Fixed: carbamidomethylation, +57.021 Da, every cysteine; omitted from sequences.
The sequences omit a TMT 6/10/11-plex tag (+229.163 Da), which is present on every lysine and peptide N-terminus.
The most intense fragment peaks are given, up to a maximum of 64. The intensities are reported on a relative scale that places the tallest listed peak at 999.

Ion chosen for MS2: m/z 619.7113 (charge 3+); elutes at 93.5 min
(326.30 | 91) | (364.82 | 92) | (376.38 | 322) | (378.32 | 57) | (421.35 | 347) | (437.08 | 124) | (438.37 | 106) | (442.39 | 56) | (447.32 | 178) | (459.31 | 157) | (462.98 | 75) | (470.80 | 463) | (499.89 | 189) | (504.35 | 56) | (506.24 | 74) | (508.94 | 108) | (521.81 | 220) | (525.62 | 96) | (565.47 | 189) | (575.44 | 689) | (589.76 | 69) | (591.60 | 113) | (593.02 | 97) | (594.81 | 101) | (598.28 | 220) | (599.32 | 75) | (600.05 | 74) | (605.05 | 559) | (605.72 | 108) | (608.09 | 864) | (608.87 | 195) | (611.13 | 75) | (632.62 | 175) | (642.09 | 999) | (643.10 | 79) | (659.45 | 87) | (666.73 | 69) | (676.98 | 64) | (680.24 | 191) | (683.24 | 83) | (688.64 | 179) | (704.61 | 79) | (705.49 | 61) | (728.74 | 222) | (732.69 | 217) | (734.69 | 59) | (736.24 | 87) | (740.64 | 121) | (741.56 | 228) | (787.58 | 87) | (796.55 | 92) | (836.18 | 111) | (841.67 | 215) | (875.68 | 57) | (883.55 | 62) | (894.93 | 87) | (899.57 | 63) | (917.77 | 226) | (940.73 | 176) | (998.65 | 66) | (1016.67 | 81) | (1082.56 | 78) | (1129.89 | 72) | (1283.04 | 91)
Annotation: 376.38 y1, 447.32 y2, 575.44 y3, 688.64 y4, 917.77 y6, 459.31 y6²⁺, 1016.67 y7, 508.94 y7²⁺, 1129.89 y8, 565.47 y8²⁺, 728.74 b5, 841.67 b6, 421.35 b6²⁺, 940.73 b7, 470.80 b7²⁺, 1283.04 b10, 642.09 b10²⁺, 741.56 b12²⁺, 732.69 b12-H2O²⁺
Rank 1: TGQIVLVN(+0.98)NIQAK
Posterior probability: 55%
Alternative assignments: TGQIVLVNN(+0.98)IQAK, probability 40%
Localization is not certain.
Protein match: Dehydrogenase/reductase SDR family member 7C (Dhrs7c, Q8CHS7)
Location: 170-182
Precursor neutral mass: 1856.112 Da

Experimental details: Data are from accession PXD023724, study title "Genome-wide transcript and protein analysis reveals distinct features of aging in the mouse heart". Sampled organism(s): Mus musculus. Experimental condition: strain: Diversity Outbred; material: heart; mixed in run: 10 mice of ages 6, 12 and 18 months, both sexes. For digestion, trypsin was used. Instrument: Orbitrap Fusion (fragmentation by CID). Fragment tolerance: 0.5 m/z.